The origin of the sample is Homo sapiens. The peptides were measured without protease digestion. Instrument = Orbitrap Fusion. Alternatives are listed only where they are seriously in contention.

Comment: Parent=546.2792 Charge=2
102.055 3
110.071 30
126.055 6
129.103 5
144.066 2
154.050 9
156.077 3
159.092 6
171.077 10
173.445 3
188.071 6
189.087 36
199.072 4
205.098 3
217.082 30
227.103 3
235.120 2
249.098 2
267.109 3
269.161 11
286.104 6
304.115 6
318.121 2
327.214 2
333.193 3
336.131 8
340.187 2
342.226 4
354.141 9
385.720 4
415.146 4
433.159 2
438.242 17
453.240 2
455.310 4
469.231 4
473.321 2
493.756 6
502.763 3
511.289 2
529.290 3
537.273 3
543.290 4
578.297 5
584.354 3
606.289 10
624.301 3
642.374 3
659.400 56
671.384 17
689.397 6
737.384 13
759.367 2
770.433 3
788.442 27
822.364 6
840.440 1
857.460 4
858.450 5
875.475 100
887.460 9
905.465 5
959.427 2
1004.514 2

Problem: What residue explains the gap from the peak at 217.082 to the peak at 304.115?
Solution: A residue mass of 87.032, that of serine (S), matches the observed gap of 87.033.

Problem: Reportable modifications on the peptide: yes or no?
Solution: No, there is none to report.

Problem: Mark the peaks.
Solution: [(205.098, "y1 +W"), (333.193, "y2 +K"), (659.400, "y5 +LGR"), (788.442, "y6 +E"), (875.475, "y7 +S"), (438.242, "y7++"), (1004.514, "y8 +E"), (502.763, "y8++"), (217.082, "b2 +SE"), (304.115, "b3 +S"), (433.159, "b4 +E"), (759.367, "b7 +LGR"), (887.460, "b8 +K"), (529.290, "y4-NH3"), (642.374, "y5-NH3"), (770.433, "y6-H2O"), (385.720, "y6-H2O++"), (857.460, "y7-H2O"), (858.450, "y7-NH3"), (493.756, "y8-H2O++"), (199.072, "b2-H2O"), (286.104, "b3-H2O"), (415.146, "b4-H2O"), (189.087, "a2"), (537.273, "parent-H2O++"), (327.214, "int. LGR"), (342.226, "int. GRK"), (455.310, "int. LGRK"), (102.055, "E immonium"), (159.092, "W immonium")]

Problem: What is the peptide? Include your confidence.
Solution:
- SESELGRKW - confident, 99%

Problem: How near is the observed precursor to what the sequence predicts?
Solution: A theoretical m/z of 546.2776 puts the error at +2.9 ppm.

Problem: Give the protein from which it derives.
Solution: MICOS complex subunit MIC10 (MICOS10, Q5TGZ0), residues 2 to 10.

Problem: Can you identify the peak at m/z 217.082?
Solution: Peak at m/z 217.082, assigned b2: the first 2 residues (SE), charge 1+.